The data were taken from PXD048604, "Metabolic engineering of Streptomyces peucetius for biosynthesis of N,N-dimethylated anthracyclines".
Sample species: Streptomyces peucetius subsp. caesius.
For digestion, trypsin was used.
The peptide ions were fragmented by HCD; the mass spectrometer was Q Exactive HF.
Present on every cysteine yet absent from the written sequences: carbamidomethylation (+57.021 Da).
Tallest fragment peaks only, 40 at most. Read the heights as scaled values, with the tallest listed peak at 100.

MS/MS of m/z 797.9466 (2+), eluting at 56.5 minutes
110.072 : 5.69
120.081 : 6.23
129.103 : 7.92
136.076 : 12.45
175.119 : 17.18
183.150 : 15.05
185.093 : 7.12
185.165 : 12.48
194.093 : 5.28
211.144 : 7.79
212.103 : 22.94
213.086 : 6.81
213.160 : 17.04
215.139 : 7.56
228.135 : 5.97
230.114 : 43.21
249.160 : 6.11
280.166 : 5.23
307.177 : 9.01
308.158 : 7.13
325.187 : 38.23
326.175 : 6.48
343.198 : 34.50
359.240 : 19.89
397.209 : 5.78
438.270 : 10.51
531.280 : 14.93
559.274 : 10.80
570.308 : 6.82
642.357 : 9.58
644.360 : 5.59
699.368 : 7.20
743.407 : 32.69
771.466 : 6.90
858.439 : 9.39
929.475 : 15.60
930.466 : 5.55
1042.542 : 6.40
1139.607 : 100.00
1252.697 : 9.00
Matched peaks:
  175.119 y1
  183.150 int(LP-CO)
  211.144 int(LP)
  212.103 b2-H2O
  213.086 b2-NH3
  215.139 int(TL)
  230.114 b2
  325.187 b3-H2O
  326.175 b3-NH3
  343.198 b3
  359.240 y3
  397.209 int(PLAD)
  438.270 b4-H2O
  570.308 y11^2
  642.357 y6
  743.407 y7
  858.439 y8
  929.475 y9
  1139.607 y11
  1252.697 y12
Peptide call: QTLLPLADTPADLAR
Estimated probability: 99%
Modified residues: none
Calculated mass: 1593.8726 Da
Precursor error: +3.8 ppm
Neutral mass: 1593.879 Da